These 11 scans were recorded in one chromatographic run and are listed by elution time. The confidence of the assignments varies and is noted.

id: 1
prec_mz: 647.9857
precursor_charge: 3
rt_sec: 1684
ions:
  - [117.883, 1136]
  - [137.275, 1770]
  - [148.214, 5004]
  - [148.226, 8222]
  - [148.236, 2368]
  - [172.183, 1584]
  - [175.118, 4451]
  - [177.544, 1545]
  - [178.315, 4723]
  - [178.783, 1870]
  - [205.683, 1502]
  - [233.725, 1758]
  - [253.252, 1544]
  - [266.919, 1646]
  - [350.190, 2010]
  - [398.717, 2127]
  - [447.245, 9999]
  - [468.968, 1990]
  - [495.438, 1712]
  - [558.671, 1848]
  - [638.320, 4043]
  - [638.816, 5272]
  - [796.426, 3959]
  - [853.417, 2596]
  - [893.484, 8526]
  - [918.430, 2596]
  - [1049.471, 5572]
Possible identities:
1. RASSTAAEGSMPPPPTTQR, 90%
Molecular formula: C79H132N26O29S; Error: -1.1 ppm; Bond coverage: 5 of 18; Measured neutral mass: 1940.935 Da
What each peak is: 175.118 y1; 350.190 y6++; 796.426 y7; 398.717 y7++; 893.484 y8; 447.245 y8++; 918.430 b10; 1049.471 b11

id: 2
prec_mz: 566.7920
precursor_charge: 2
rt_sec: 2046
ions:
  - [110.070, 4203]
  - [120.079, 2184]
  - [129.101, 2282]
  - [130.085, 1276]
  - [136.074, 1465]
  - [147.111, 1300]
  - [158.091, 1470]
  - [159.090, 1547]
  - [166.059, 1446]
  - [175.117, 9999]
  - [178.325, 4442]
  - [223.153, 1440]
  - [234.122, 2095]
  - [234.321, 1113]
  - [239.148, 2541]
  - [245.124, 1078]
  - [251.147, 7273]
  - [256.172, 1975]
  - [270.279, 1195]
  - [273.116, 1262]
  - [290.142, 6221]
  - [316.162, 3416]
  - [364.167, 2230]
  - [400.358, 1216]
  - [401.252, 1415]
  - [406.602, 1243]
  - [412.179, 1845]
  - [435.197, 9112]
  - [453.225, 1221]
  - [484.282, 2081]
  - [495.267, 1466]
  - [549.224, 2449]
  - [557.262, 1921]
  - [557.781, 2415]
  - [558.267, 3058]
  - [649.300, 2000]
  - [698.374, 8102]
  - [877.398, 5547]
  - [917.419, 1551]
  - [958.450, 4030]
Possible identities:
1. VRVEVDMER, 65%
Measured neutral mass: 1131.569 Da
What each peak is: 175.117 y1; 435.197 y3; 877.398 y7; 256.172 b2; 484.282 b4; 698.374 b6; 958.450 b8; 158.091 y1-NH3; 239.148 b2-NH3; 557.781 precursor-H2O++; 558.267 precursor-NH3++

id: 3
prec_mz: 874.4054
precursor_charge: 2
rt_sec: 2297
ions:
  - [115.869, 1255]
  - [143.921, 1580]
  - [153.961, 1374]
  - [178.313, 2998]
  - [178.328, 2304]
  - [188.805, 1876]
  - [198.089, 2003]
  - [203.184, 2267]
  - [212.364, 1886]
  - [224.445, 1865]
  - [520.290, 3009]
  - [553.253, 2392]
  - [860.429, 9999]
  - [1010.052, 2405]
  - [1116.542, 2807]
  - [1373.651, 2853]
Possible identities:
1. GGPYEQQQPNEPFTR, 90%
Molecular formula: C76H110N22O26; Error: +0.0 ppm; Bond coverage: 4 of 14; Source protein: BHLH domain-containing protein (FGENESH: predicted gene_5.282, A0A0K3CI37); Measured neutral mass: 1746.796 Da
What each peak is: 520.290 y4; 860.429 y7; 1116.542 y9; 1373.651 y11

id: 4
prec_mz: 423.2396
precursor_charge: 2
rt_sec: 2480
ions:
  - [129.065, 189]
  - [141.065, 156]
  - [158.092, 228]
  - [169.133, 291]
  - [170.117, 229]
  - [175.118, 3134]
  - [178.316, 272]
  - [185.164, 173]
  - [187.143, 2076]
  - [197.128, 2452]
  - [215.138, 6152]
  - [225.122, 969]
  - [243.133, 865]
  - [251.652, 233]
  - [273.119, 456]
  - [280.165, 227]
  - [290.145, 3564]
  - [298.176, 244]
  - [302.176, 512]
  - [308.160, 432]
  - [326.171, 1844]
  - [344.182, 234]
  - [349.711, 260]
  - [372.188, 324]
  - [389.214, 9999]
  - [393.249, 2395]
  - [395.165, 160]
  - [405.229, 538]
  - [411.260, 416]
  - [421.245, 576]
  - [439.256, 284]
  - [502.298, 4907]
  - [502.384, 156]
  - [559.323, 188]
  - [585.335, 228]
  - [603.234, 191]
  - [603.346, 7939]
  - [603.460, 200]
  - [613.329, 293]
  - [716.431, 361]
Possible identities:
1. ELTLVDR, 95%
Molecular formula: C36H64N10O13; Error: -0.9 ppm; Bond coverage: 6 of 6; Measured neutral mass: 844.465 Da
What each peak is: 175.118 y1; 290.145 y2; 389.214 y3; 502.298 y4; 251.652 y4++; 603.346 y5; 302.176 y5++; 716.431 y6; 243.133 b2; 344.182 b3; 158.092 y1-NH3; 273.119 y2-NH3; 372.188 y3-NH3; 585.335 y5-H2O; 349.711 y6-H2O++; 225.122 b2-H2O; 326.171 b3-H2O; 439.256 b4-H2O; 215.138 a2

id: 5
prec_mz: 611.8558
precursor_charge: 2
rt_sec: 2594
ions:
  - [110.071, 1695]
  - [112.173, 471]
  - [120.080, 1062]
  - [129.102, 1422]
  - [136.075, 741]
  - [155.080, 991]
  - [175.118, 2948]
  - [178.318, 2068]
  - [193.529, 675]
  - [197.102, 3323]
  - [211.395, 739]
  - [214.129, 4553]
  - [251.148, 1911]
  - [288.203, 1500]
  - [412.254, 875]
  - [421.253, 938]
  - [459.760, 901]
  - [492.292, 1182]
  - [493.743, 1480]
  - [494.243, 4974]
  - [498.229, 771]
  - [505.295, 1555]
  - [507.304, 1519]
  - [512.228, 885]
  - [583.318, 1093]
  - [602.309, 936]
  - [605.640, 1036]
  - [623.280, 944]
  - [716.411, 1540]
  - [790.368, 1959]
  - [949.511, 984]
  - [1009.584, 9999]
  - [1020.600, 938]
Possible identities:
1. GRPPVPPTFVR, 85%
Molecular formula: C57H91N17O13; Error: -1.0 ppm; Bond coverage: 5 of 10; Source protein: BY PROTMAP: gi|472582264|gb|EMS19960.1| SH3 domain protein [Rhodosporidium toruloides NP11] gi|647399630|emb|CDR44528.1| RHTO0S09e05622g1_1 [Rhodosporidium toruloides] (FGENESH: predicted gene_11.112, A0A0K3CMR4); Measured neutral mass: 1221.697 Da
What each peak is: 175.118 y1; 421.253 y3; 716.411 y6; 1009.584 y9; 505.295 y9++; 214.129 b2; 507.304 b5; 949.511 b9; 197.102 b2-NH3; 120.080 F immonium

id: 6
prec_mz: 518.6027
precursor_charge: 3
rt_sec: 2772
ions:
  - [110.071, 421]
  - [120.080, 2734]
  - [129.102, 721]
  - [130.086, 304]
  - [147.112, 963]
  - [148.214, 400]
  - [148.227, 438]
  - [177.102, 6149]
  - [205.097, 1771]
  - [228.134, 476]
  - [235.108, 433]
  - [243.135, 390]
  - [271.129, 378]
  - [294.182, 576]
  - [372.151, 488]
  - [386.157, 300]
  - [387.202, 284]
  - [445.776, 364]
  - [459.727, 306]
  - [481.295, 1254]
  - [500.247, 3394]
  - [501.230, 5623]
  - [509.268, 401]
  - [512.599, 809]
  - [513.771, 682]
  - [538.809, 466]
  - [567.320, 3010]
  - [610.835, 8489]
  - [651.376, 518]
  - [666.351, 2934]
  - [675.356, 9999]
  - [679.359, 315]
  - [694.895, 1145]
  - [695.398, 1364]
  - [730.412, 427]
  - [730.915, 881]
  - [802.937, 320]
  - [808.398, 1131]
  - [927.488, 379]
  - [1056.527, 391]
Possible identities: no confident match
Measured neutral mass: 1552.786 Da

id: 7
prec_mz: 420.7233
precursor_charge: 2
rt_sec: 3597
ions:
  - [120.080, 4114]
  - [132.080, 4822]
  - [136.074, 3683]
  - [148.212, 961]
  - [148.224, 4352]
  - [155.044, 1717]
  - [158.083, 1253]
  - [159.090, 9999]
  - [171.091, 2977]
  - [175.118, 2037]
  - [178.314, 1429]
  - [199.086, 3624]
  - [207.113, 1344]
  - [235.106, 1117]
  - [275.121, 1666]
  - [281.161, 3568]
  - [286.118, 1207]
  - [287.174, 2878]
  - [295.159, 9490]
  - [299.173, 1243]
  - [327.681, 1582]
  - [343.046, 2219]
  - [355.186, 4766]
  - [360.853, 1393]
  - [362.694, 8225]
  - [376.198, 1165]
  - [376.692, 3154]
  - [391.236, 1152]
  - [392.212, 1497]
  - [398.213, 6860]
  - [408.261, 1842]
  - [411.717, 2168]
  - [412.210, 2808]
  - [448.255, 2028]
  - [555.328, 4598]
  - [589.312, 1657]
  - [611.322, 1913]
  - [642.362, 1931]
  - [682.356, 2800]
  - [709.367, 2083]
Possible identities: no peptide assigned
Measured neutral mass: 839.432 Da

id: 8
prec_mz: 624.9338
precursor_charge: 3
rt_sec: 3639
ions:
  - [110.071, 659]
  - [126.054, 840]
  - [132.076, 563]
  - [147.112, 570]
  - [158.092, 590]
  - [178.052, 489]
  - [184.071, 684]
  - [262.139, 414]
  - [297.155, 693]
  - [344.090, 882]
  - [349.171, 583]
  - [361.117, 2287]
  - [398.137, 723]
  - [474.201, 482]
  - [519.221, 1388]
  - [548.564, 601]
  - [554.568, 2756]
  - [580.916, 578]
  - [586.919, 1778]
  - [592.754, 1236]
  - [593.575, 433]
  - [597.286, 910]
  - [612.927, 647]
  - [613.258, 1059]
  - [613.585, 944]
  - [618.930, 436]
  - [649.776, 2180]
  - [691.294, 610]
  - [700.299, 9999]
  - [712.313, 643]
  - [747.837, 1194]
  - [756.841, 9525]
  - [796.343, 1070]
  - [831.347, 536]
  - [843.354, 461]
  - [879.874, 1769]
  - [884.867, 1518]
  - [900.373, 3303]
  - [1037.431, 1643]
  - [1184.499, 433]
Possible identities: unknown
Measured neutral mass: 1871.780 Da

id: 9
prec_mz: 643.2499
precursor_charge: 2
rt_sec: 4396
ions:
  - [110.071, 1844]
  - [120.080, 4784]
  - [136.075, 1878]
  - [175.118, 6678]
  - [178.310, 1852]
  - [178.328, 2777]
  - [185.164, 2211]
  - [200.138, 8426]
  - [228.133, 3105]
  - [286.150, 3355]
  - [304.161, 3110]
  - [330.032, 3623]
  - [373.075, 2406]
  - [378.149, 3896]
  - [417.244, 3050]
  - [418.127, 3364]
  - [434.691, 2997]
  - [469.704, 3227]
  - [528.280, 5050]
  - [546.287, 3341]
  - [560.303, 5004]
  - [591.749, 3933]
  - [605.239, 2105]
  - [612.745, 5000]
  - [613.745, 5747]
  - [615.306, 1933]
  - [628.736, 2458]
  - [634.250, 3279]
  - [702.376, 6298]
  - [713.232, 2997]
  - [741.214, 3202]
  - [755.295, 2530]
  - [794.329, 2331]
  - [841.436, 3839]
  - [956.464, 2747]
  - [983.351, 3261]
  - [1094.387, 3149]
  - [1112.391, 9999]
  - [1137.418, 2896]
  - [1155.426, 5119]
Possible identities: unknown
Measured neutral mass: 1284.485 Da

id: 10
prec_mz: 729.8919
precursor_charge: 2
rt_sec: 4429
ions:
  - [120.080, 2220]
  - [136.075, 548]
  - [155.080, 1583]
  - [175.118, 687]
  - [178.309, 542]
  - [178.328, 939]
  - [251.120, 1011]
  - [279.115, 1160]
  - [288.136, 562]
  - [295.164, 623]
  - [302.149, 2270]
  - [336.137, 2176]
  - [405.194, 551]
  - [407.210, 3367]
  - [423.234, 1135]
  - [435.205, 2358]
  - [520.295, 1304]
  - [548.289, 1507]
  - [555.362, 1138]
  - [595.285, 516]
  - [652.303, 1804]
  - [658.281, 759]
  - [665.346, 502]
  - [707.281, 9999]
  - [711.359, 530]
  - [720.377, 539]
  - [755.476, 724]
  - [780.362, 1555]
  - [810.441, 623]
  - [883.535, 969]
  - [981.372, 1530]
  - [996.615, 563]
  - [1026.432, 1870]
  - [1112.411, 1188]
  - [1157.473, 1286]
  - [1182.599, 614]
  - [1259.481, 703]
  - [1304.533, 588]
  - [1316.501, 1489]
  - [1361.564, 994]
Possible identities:
1. AYC[+125.0477]IQTVGPLIR, 90%
Molecular formula: C66H107N17O18S; Error: -0.6 ppm; Bond coverage: 5 of 11; Measured neutral mass: 1457.769 Da
What each peak is: 175.118 y1; 555.362 y5; 755.476 y7; 883.535 y8; 996.615 y9; 136.075 Y immonium

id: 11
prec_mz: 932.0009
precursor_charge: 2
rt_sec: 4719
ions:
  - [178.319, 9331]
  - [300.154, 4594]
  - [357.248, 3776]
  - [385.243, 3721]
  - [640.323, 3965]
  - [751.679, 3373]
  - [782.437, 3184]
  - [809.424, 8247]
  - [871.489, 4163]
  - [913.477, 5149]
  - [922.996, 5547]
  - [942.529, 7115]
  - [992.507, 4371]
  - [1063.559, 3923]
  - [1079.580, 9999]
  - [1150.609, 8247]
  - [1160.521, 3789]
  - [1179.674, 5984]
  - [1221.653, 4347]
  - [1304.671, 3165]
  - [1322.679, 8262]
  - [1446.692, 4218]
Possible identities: unknown
Measured neutral mass: 1861.987 Da

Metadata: Species in the dataset: Yarrowia lipolytica and Rhodotorula toruloides. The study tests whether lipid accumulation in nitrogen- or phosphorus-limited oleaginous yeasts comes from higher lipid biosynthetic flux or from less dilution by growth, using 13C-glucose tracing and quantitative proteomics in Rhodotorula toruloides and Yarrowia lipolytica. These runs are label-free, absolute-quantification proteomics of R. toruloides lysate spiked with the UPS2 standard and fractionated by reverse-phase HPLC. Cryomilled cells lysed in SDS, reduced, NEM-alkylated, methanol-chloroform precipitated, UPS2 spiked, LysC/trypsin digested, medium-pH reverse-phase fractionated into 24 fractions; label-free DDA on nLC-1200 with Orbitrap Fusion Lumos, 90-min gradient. Proteins were proteolysed with trypsin. Fragmentation method: HCD.